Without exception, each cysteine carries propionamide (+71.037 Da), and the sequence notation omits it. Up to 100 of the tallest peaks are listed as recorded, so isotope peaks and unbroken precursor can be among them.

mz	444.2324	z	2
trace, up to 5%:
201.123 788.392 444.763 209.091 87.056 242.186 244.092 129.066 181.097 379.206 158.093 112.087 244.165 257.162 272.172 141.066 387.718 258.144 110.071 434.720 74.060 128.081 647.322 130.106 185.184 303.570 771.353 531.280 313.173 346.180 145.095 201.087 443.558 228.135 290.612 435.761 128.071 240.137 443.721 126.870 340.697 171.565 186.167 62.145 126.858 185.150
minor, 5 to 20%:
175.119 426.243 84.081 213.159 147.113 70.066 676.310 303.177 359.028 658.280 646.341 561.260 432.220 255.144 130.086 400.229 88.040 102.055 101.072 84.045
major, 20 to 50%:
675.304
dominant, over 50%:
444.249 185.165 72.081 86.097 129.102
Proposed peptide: VLNEEQR, 99%
Mods: none
Theoretical neutral mass: 886.4508 Da
Bonds covered: 6 of 6
Protein's organism: Bos taurus
Observed mass: 886.450 Da
Order taken from the database: none
Ion assignments: 72.081: immonium V | 84.045: immonium E-H2O | 86.097: immonium L/I | 87.056: immonium N | 101.072: immonium Q | 102.055: immonium E | 112.087: immonium R-NH3 | 158.093: y1-NH3 | 175.119: y1 | 185.165: a2 | 186.167: a2 isotope | 213.159: b2 | 228.135: internal-LN | 244.092: internal-NE | 303.177: y2 | 432.220: y3 | 561.260: y4 | 658.280: y5-NH3 | 675.304: y5 | 676.310: y5 isotope | 788.392: y6

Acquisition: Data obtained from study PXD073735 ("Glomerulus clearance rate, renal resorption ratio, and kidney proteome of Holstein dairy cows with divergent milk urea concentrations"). The sample originates from Bos taurus. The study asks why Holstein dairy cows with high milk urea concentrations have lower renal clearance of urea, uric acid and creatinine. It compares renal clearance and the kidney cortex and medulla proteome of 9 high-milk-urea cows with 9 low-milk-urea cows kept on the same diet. The proteins were cleaved with trypsin. Measurements were performed with Q Exactive HF as the instrument.